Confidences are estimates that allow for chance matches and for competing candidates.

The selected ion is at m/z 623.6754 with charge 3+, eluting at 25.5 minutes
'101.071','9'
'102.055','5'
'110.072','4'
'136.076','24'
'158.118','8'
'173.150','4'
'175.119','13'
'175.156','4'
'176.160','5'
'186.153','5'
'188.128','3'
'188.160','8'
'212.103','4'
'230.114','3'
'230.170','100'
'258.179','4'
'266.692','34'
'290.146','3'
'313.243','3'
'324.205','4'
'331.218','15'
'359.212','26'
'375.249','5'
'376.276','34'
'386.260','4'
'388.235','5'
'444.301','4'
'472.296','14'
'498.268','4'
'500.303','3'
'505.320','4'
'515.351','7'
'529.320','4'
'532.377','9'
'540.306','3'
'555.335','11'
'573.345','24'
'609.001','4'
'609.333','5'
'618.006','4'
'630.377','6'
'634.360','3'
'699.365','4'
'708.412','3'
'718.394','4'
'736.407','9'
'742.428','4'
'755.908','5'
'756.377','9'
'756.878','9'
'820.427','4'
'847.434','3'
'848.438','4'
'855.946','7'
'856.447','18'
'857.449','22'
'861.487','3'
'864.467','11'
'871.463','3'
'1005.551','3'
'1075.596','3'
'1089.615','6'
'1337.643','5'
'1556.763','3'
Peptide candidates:
1. [+229.1629]-ELVYQTEEDRK[+229.1629] with an M+1 precursor - 0.50
2. [+229.1629]-ELVYQ[+0.9840]TEEDRK[+229.1629] - 0.35
Deamidation and a 13C precursor both add about 1 Da.
Fragment assignments for the first candidate: cleaved tag 230.17, y_1 376.28, y_2^2 266.69, b_1 359.21, immonium Y 136.08, a_1 331.22, b_2 472.30, y_2 532.38, immonium Q 101.07, y_2-NH3 515.35, y_3-NH3 630.38, immonium E 102.06, y_2-NH3^2 258.18, y_3^2 324.21, a_2 444.30

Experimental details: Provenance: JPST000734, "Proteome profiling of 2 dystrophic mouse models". The sample originates from Mus musculus. Recorded for this sample: strain: C57BL/6 background; material: tibialis anterior muscle; health: mixed: healthy and Duchenne muscular dystrophy models; multiplexed genotypes: wild type, mdx, mdx52 (3 mice each); fraction: IEF fraction 56. The protease here was trypsin. Instrument used: Q Exactive. Fragmentation used: HCD.